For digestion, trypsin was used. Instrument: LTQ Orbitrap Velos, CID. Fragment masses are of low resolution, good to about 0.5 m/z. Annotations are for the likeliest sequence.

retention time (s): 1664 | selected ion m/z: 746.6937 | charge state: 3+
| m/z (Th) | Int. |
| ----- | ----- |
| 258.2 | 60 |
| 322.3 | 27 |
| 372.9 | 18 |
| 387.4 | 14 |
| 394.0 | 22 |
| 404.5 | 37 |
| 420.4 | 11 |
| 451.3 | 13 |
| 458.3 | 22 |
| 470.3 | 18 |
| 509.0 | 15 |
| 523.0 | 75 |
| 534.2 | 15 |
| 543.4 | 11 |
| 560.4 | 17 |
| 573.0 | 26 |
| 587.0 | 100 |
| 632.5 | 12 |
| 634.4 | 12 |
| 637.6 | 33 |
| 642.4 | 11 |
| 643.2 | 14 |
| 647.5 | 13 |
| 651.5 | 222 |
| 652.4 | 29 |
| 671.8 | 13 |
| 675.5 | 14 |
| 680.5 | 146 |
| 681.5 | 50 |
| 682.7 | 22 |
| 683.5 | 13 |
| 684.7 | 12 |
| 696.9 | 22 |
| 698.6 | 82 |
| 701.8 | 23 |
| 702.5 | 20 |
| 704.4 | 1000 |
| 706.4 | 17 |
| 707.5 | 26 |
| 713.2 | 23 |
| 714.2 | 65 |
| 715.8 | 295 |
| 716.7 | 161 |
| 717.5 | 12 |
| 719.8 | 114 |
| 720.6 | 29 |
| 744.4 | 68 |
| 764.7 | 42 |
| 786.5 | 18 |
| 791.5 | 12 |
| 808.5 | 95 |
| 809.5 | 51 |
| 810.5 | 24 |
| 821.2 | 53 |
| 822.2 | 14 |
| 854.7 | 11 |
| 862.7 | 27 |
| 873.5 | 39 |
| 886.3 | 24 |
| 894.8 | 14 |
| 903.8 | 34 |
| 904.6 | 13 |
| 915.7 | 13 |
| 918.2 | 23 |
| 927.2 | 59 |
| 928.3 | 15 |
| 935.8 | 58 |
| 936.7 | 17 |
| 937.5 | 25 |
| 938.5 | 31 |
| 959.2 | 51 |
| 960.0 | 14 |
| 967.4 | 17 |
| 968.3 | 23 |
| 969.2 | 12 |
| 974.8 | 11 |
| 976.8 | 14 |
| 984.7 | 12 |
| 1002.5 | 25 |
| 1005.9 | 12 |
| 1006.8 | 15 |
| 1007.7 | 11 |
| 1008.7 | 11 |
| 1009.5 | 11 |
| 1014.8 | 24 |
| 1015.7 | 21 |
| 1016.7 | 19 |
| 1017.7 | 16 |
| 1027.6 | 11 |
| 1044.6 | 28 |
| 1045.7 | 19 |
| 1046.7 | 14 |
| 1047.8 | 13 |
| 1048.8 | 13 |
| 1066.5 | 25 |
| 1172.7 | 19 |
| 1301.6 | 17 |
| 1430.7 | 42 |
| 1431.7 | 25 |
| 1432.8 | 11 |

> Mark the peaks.
322.3 y2 +M(ox)R, 808.5 y6, 937.5 y7 +E, 1066.5 y8 +E, 918.2 y14++, 394.0 b4++, 1044.6 b6 +EE, 523.0 b6++, 587.0 b7++ +Q, 651.5 b8++ +E, 1430.7 b9 +E, 715.8 b9++, 764.7 b10++ +P, 821.2 b11++ +L, 959.2 b13++ +M(ox)E, 809.5 y6 13C, 1045.7 b6 13C, 1431.7 b9 13C

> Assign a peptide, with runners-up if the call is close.
(itraq8)-VRPEEEQEEPLM(ox)EM(ox)R
Estimated confidence: 99%
Not ruled out: nothing close

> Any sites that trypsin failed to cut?
Zero.

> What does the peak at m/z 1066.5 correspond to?
m/z 1066.5 is labelled y8, which refers to the last 8 residues (EEPLMEMR), charge 1+.

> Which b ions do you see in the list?
b4, b6, b7, b8, b9, b10, b11 and b13.

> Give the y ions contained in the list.
y2, y6, y7, y8 and y14.